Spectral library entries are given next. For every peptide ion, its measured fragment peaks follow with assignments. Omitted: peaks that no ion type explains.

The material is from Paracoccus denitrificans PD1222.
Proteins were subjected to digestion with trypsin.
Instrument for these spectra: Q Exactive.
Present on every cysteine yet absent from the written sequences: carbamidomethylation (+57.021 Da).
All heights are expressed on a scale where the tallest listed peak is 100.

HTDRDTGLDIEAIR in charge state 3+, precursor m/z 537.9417
158.0925,12 "y1-NH3+";
175.1193,86 "y1+";
201.0859,12 "int EA";
239.1141,20 "b2+";
271.1762,11 "y2-NH3+";
359.2404,49 "y3+";
392.1741,11 "b7++";
488.2831,56 "y4+";
497.2234,31 "b9-H2O++";
506.2278,54 "b9++";
531.9382,68 "precursor-H2O+++";
601.3679,68 "y5+";
629.8436,15 "y11++";
687.3565,31 "y12++";
716.3933,60 "y6+";
737.8785,100 "y13++";
783.3365,14 "b7+";
1011.4539,18 "b9+"
Assignment confidence: 99%

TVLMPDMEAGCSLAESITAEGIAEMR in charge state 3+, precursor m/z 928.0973
201.0874,8 "int EA";
201.1238,64 "b2+";
213.0873,6 "int PD";
306.1599,26 "y2+";
314.2078,92 "b3+";
417.2554,9 "a4+";
435.2026,17 "y3+";
445.2492,20 "b4+";
473.1695,10 "int PDME";
506.2402,31 "y4+";
619.3273,11 "y5+";
676.3467,52 "y6+";
805.3881,48 "y7+";
876.4271,48 "y8+";
917.4130,6 "b8+";
977.4727,100 "y9+";
1090.5632,20 "y10+";
1177.5881,28 "y11+";
1274.5293,8 "b12-H2O+";
1292.5308,7 "b12+";
1306.6332,21 "y12+";
1377.6669,17 "y13+"
Assignment confidence: 99%